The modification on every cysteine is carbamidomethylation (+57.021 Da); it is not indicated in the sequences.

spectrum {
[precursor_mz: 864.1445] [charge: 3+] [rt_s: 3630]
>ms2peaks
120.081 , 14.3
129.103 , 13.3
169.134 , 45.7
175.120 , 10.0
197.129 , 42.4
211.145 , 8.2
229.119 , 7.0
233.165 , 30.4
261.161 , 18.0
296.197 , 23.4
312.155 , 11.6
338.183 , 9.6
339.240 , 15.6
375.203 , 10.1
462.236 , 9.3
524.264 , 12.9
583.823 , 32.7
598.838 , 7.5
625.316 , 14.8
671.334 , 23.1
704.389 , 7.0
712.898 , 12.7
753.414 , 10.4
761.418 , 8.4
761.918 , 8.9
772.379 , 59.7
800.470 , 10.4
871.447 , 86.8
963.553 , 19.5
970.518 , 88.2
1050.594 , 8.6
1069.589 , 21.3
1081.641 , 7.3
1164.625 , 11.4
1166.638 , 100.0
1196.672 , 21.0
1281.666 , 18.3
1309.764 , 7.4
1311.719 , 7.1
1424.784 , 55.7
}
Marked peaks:
175.12  y1 +R
338.18  y2 +Y
524.26  y3 +W
671.33  y4 +F
772.38  y5 +T
871.45  y6 +V
970.52  y7 +V
1069.59  y8 +V
1166.64  y9 +P
583.82  y9²⁺
1281.67  y10 +D
261.16  b2 +LF
375.20  b3 +N
462.24  b4 +S
800.47  b7 +PLK
1081.64  b10 +PLA
1196.67  b11 +D
598.84  b11²⁺
1309.76  b12 +L
1424.78  b13 +D
712.90  b13²⁺
761.42  b14²⁺ +P
704.39  b13-NH3²⁺
233.17  a2
169.13  int(PV-CO)
197.13  int(PV)
211.15  int(PL)
229.12  int(DL)
296.20  int(PVV)
312.16  int(DPV)
339.24  int(PLK)
120.08  imm F
761.92  b14²⁺+i
Ranking:
1) LFNSPLKPLADLDPVVVTFWYR	high
Mods: none; Chemical formula: C126H188N28O31; Theoretical neutral mass: 2589.3995 Da; Precursor mass error: +4.7 ppm; Residues the ladder does not order: L1-F2, P5-K7, P8-A10

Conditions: Material from Homo sapiens was analysed. Peptides were generated by digestion with trypsin. Note that fragmentation was by HCD.